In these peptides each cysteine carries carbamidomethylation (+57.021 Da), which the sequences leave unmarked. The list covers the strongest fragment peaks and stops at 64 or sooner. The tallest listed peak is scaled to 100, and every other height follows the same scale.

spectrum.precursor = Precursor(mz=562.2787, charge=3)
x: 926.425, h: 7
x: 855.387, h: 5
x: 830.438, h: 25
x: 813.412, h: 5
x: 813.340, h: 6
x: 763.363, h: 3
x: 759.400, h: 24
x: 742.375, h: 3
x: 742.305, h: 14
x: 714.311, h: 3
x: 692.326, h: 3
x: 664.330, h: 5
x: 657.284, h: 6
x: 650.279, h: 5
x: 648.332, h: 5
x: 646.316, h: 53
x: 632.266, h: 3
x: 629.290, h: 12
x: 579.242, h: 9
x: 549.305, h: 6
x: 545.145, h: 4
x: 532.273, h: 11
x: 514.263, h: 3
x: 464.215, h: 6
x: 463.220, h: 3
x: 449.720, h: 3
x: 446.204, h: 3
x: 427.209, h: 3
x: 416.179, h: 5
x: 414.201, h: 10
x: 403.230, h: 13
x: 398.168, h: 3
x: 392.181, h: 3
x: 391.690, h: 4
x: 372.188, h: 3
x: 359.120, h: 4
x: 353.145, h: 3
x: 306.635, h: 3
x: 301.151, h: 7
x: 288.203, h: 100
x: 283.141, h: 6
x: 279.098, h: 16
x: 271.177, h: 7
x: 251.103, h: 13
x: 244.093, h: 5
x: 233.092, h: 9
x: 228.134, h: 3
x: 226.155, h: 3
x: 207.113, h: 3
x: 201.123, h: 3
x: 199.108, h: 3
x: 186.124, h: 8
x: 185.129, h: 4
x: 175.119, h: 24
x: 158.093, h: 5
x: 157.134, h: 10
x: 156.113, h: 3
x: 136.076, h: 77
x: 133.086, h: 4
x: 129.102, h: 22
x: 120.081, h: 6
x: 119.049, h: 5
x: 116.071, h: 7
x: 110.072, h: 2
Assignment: YDGKDYIALNEDLR
Posterior probability: 70%
Also possible: YDGKDYLALNEDLR (confidence 25%)
Measured neutral mass: 1683.814 Da
Assignments, assuming the first: {"imm Y": 136.08, "internal-IA-CO": 157.13, "y(1)-NH3+": 158.09, "y(1)+": 175.12, "internal-IA": 185.13, "internal-GK": 186.12, "internal-LN": 228.13, "internal-NE": 244.09, "a(2)+": 251.10, "y(2)-NH3+": 271.18, "b(2)+": 279.10, "y(2)+": 288.20, "internal-DGK": 301.15, "internal-NED": 359.12, "internal-DYI": 392.18, "y(3)+": 403.23, "internal-DGKD": 416.18, "b(4)-H2O+": 446.20, "internal-DYIA": 463.22, "b(4)+": 464.22, "y(4)-H2O+": 514.26, "y(4)+": 532.27, "b(5)+": 579.24, "y(5)-NH3+": 629.29, "y(5)+": 646.32, "a(6)+": 714.31, "b(6)+": 742.31, "y(6)-NH3+": 742.38, "y(6)+": 759.40, "y(7)-NH3+": 813.41, "y(7)+": 830.44, "b(7)+": 855.39, "b(8)+": 926.43}

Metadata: Taxonomy: Homo sapiens. Sample conditions: strain: EBV-transformed B-lymphoblastoid cell line; material: cells; medium: RPMI with 10% fetal calf serum; extract: HLA-DQ bound peptides, anti-DQ affinity purification and acid elution; method: nano-LC C18, Q Exactive data-dependent acquisition, positive mode. The peptide ions were fragmented by HCD.